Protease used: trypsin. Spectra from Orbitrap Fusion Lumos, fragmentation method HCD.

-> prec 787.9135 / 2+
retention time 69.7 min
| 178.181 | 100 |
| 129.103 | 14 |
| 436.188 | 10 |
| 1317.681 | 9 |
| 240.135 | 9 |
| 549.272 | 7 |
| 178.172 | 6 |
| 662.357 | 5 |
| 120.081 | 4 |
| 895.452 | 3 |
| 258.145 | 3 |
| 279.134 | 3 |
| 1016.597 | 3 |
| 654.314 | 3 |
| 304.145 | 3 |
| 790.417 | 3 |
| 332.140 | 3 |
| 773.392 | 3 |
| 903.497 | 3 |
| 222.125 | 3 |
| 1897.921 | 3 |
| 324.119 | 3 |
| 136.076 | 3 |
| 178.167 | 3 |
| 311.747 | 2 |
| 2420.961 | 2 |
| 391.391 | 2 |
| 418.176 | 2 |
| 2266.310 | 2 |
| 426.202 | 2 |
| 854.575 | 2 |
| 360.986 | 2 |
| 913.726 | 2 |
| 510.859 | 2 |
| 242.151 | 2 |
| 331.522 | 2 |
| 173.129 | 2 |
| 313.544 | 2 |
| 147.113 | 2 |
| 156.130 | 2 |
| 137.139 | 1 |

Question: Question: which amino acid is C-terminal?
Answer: It is lysine (K).

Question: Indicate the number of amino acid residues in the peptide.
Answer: 13 residues long.

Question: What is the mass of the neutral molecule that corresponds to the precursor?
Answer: 1573.812 Da, calculated as (m/z − 1.00728) × 2.

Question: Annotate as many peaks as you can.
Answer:
| m/z | ion |
|---|---|
| 147.113 | y1 +K |
| 436.188 | y3 +C[+57.0215]E |
| 549.272 | y4 +L |
| 662.357 | y5 +I |
| 790.417 | y6 +Q |
| 903.497 | y7 +I |
| 1016.597 | y8 +L |
| 1317.681 | y11 +GED |
| 258.145 | b2 +EK |
| 129.103 | y1-H2O |
| 418.176 | y3-H2O |
| 773.392 | y6-NH3 |
| 240.135 | b2-H2O |
| 426.202 | b4-H2O |
| 654.314 | b6-H2O |
| 895.452 | b8-H2O |

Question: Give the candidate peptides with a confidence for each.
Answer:
1. EKGEDLIQILC[+57.0215]EK | 99%

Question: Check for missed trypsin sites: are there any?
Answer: Cleavage did not occur after K2; the total is 1.

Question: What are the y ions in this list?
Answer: y1, y3, y4, y5, y6, y7, y8 and y11.

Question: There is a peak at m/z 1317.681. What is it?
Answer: m/z 1317.681, ion y11, the last 11 residues (GEDLIQILCEK), charge 1+.